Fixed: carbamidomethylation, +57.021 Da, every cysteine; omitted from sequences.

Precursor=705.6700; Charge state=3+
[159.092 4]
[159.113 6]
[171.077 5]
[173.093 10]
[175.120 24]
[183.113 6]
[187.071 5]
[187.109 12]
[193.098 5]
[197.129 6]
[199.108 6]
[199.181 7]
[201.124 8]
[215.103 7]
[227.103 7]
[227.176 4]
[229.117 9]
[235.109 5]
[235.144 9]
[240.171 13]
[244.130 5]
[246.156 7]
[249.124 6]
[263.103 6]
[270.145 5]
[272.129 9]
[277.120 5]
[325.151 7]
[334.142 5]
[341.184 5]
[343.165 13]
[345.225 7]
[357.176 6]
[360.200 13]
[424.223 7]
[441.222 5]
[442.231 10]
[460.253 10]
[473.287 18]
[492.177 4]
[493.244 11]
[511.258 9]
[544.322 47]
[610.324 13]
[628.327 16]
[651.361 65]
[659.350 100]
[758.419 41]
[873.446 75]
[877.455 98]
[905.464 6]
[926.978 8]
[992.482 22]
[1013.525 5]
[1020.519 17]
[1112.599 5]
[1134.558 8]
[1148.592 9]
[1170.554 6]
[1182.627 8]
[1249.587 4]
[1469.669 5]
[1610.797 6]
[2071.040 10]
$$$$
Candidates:
  ATSTVSVGYDNFDVDALNAR 99%
Modified residues: none
Chemical formula: C90H139N25O34
Precursor mass error: -1.6 ppm
Bond coverage: 13 of 19
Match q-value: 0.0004
Precursor neutral mass: 2113.988 Da
Residues whose order the peaks leave open: A1-T2, S3-V7, G8-Y9
Peak assignments: {"int. VS-28": 159.113, "b2": 173.093, "y1": 175.120, "int. TV-18": 183.113, "int. DA": 187.071, "int. VS": 187.109, "int. TV": 201.124, "int. DV": 215.103, "int. FD-28": 235.109, "int. SVG": 244.130, "y2": 246.156, "int. FD": 263.103, "b4-18": 343.165, "y3": 360.200, "b5-18": 442.231, "y4": 473.287, "int. DNFD": 492.177, "y5": 544.322, "b7-18": 628.327, "y6": 659.350, "y7": 758.419, "y8": 873.446, "y9": 1020.519, "y10": 1134.558, "y11": 1249.587, "y13": 1469.669}

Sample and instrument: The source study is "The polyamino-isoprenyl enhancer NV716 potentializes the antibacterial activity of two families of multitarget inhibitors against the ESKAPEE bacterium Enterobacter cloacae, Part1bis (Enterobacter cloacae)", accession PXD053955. The sample was obtained from Enterobacter cloacae. Recorded for this sample: strain: ATCC 23355; material: cell lysate; extract: streptavidin enrichment of click-labelled proteins. enzyme=trypsin. Instrument = Q Exactive Plus. Note that fragments of known charge are reported as if singly charged.